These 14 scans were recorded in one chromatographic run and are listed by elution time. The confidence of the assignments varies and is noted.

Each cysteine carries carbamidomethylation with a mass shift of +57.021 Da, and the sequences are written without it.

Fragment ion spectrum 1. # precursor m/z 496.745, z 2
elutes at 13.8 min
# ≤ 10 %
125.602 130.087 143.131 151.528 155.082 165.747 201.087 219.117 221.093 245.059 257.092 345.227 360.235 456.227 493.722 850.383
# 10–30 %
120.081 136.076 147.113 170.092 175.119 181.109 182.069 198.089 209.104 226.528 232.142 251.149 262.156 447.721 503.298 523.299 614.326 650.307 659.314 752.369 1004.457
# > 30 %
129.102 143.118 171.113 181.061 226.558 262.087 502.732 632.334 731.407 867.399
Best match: NM(ox)VESAAVR [0.99]
Annotation:
m/z 175.119: y1+
m/z 198.089: b2-CH4SO+
m/z 245.059: b2-NH3+
m/z 262.087: b2+
m/z 345.227: y3+
m/z 503.298: y5+
m/z 614.326: y6-H2O+
m/z 632.334: y6+
m/z 731.407: y7+

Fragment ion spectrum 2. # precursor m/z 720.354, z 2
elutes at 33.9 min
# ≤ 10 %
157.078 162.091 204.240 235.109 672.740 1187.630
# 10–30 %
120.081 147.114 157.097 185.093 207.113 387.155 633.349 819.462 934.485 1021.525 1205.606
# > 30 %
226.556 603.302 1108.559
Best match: FSPSSDVSGQTSLK [0.99]
Annotation:
m/z 120.081: immonium F
m/z 147.114: y1+
m/z 157.097: internal SP-CO
m/z 185.093: internal SP
m/z 207.113: a2+
m/z 235.109: b2+
m/z 387.155: internal PSSD
m/z 603.302: y12++
m/z 633.349: y6+
m/z 819.462: y8+
m/z 934.485: y9+
m/z 1021.525: y10+
m/z 1108.559: y11+
m/z 1205.606: y12+

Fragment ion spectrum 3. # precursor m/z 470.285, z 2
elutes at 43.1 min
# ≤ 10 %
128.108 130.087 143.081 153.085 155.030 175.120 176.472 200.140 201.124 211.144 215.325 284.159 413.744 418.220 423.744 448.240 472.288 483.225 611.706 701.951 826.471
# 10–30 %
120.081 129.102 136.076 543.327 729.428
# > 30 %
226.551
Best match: LPSVAPLSR [0.99]
Annotation:
m/z 175.120: y1+
m/z 211.144: b2+
m/z 284.159: internal PSV
m/z 413.744: y8++
m/z 472.288: y4+
m/z 543.327: y5+
m/z 729.428: y7+

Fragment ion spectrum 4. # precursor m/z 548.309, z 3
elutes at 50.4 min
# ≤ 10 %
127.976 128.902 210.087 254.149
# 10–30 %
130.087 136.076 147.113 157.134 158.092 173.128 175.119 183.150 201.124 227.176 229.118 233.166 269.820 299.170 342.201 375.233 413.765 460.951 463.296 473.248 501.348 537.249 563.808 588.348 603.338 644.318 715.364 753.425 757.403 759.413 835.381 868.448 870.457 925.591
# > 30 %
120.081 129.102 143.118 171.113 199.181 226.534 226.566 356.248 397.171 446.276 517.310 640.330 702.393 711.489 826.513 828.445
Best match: LSDKELAAINAAAVTR [0.50]; ISDKELAAINAAAVTR [0.50]
The sequence fits with Ile and with Leu.
Annotation under the best match:
m/z 158.092: y1-NH3+
m/z 173.128: a2+
m/z 175.119: y1+
m/z 201.124: b2+
m/z 299.170: internal AIN
m/z 375.233: y3+
m/z 446.276: y4+
m/z 517.310: y5+
m/z 563.808: b11++
m/z 588.348: y6+
m/z 702.393: y7+
m/z 757.403: b7+
m/z 828.445: b8+

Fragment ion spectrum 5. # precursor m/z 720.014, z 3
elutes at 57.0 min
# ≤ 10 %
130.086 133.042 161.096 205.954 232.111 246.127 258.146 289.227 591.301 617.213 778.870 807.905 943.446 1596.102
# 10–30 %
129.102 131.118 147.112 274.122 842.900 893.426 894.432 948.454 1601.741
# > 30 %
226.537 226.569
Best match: ICVTAGVGSDHIDLNACVEK [0.90]
Annotation:
m/z 129.102: y1-H2O+
m/z 130.086: y1-NH3+
m/z 133.042: immonium C(cam)
m/z 147.112: y1+
m/z 246.127: a2+
m/z 258.146: y2-H2O+
m/z 274.122: b2+
m/z 778.870: y14++
m/z 842.900: y16++
m/z 893.426: y17++
m/z 948.454: y8+

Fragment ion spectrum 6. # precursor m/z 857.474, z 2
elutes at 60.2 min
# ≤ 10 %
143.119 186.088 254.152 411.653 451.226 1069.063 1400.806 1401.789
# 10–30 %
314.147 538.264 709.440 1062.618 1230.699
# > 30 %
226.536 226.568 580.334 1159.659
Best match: NAQGLAPPAANPPNLLR [0.90]
Annotation:
m/z 186.088: b2+
m/z 314.147: b3+
m/z 538.264: b6-NH3+
m/z 580.334: y11++
m/z 709.440: y6+
m/z 1062.618: y10+
m/z 1159.659: y11+
m/z 1230.699: y12+
m/z 1400.806: y14+

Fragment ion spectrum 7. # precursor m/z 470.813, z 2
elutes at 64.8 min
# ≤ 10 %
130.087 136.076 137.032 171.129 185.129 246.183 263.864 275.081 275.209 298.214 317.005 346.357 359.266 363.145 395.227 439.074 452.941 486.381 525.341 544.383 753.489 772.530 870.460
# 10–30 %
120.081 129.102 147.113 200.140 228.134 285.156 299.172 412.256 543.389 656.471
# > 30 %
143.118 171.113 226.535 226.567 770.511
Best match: AVNLALLVK [0.99]
Annotation:
m/z 129.102: y1-H2O+
m/z 130.087: y1-NH3+
m/z 143.118: a2+
m/z 147.113: y1+
m/z 171.113: b2+
m/z 185.129: internal LA
m/z 200.140: internal NL-CO
m/z 228.134: internal NL
m/z 246.183: y2+
m/z 285.156: b3+
m/z 298.214: internal LAL
m/z 299.172: internal NLA
m/z 359.266: y3+
m/z 412.256: internal NLAL
m/z 543.389: y5+
m/z 656.471: y6+
m/z 753.489: y7-NH3+
m/z 770.511: y7+

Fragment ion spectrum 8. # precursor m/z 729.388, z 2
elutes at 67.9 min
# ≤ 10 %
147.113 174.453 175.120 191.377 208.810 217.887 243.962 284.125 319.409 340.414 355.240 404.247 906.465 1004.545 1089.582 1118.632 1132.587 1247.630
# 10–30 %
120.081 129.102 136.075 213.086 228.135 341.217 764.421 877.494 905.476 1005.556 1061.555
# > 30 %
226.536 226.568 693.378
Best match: LPDAGVGDMVVASVK [0.90]
Annotation:
m/z 129.102: y1-H2O+
m/z 147.113: y1+
m/z 404.247: y4+
m/z 905.476: y9+
m/z 1004.545: y10+
m/z 1247.630: y13+

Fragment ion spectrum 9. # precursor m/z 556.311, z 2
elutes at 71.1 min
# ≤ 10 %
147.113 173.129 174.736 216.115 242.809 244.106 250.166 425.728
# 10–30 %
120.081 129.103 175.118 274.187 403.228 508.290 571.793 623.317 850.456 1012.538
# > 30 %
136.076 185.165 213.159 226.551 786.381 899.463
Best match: VLLYDLYGR [0.99]
Annotation:
m/z 136.076: immonium Y
m/z 175.118: y1+
m/z 185.165: a2+
m/z 213.159: b2+
m/z 508.290: y4+
m/z 623.317: y5+
m/z 786.381: y6+
m/z 899.463: y7+
m/z 1012.538: y8+

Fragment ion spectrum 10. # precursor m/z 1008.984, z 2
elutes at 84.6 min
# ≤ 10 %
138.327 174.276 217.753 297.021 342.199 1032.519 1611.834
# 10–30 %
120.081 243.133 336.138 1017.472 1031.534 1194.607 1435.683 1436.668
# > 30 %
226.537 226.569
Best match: GMFASDTIYSDLNVDQIK [0.60]; something unlisted [0.40]
Annotation:
m/z 120.081: immonium F
m/z 336.138: b3+
m/z 1031.534: y9+
m/z 1194.607: y10+

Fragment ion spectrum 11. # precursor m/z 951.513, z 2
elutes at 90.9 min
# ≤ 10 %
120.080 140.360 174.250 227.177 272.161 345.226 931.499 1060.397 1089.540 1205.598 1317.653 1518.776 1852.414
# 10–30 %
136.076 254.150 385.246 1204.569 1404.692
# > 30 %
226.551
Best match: ASLLLSLDGTTAVAEDIGR [0.90]
Annotation:
m/z 254.150: b3-H2O+
m/z 272.161: b3+
m/z 345.226: y3+
m/z 385.246: b4+
m/z 931.499: y9+
m/z 1089.540: y11+
m/z 1204.569: y12+
m/z 1317.653: y13+
m/z 1404.692: y14+

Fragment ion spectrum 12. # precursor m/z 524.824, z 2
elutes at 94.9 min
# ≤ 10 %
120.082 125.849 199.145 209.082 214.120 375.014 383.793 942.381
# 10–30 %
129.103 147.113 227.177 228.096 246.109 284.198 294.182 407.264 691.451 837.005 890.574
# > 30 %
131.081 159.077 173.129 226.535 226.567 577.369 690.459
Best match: SASILGLLFK [0.99]
Annotation:
m/z 120.082: immonium F
m/z 129.103: y1-H2O+
m/z 131.081: a2+
m/z 147.113: y1+
m/z 159.077: b2+
m/z 227.177: internal IL
m/z 228.096: b3-H2O+
m/z 246.109: b3+
m/z 284.198: internal ILG
m/z 294.182: y2+
m/z 407.264: y3+
m/z 577.369: y5+
m/z 690.459: y6+
m/z 890.574: y8+

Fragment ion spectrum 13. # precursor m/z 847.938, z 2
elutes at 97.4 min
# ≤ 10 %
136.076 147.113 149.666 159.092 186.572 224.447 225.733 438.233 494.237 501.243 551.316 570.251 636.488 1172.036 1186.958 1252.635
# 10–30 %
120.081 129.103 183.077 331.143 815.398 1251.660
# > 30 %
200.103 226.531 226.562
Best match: AQMLSELEEIIQYK [0.90]
Annotation:
m/z 129.103: y1-H2O+
m/z 136.076: immonium Y
m/z 147.113: y1+
m/z 183.077: b2-NH3+
m/z 200.103: b2+
m/z 331.143: b3+
m/z 438.233: y3+
m/z 551.316: y4+
m/z 1251.660: y10+

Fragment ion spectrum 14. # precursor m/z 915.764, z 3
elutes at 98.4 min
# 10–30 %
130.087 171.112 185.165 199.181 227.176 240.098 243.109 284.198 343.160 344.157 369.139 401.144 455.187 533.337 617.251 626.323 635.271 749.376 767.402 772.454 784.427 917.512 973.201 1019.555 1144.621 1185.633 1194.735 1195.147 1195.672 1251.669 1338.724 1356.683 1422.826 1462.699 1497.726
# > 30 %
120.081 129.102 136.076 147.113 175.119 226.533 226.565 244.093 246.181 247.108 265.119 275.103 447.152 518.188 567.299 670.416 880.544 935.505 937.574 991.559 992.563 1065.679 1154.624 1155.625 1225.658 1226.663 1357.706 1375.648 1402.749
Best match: EQELFFFNDLSPGSCFFLPHGTR [0.60]; something unlisted [0.40]
Annotation:
m/z 120.081: immonium F
m/z 175.119: y1+
m/z 240.098: b2-H2O+
m/z 369.139: b3-H2O+
m/z 567.299: y5+
m/z 1375.648: y12+
m/z 1462.699: y13+

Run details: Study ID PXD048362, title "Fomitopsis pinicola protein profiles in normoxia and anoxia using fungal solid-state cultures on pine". Material from Fomitopsis pinicola was analysed. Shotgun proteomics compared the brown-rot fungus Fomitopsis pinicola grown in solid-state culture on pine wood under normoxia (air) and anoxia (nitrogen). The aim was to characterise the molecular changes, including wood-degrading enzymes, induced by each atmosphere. Protein digestion was performed with trypsin. MS used: Orbitrap Exploris 480.